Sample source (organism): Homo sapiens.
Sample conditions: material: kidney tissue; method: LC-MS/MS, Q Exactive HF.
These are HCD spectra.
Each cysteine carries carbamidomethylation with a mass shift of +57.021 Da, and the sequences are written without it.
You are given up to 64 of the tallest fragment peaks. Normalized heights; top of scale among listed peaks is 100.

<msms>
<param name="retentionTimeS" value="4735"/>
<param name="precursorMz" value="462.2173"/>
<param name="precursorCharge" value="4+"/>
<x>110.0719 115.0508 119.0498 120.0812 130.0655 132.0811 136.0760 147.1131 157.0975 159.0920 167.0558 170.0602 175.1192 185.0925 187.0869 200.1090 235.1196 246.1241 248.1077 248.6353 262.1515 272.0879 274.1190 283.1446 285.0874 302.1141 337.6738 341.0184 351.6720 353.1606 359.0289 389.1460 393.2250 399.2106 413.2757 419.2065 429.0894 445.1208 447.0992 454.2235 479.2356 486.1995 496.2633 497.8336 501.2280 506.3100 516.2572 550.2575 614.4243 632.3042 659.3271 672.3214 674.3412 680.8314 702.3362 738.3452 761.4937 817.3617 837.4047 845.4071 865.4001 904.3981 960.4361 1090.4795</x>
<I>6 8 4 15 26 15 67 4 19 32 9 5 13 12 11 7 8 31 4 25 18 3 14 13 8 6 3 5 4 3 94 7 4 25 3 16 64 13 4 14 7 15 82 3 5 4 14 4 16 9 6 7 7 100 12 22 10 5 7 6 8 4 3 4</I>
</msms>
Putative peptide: PSWDPFRDWYPHSR (99%)
Modifications: none
Calculated mass: 1844.8383 Da
Explained intensity: 64%
Bonds covered: 11 of 13
Observed mass: 1844.840 Da
Order not fixed by the main ion series: P1-S2, F6-R7
Peak identities:
110.0719	immonium H
120.0812	immonium F
136.0760	immonium Y
157.0975	a2
159.0920	immonium W
175.1192	y1
185.0925	b2
200.1090	y3++
235.1196	internal-PH
246.1241	internal-SW-CO
248.6353	y4++
262.1515	y2
274.1190	internal-SW
302.1141	internal-WD
353.1606	b3-H2O
389.1460	internal-SWD
399.2106	y3
419.2065	internal-FRD
454.2235	y10+++
479.2356	y4-NH3
486.1995	b4
496.2633	y4
501.2280	b8++
516.2572	internal-DPFR
550.2575	y8-NH3++
632.3042	y9++
659.3271	y5
672.3214	y10-NH3++
680.8314	y10++
702.3362	internal-PFRDW
738.3452	y11++
845.4071	y6
865.4001	internal-PFRDWY
960.4361	y7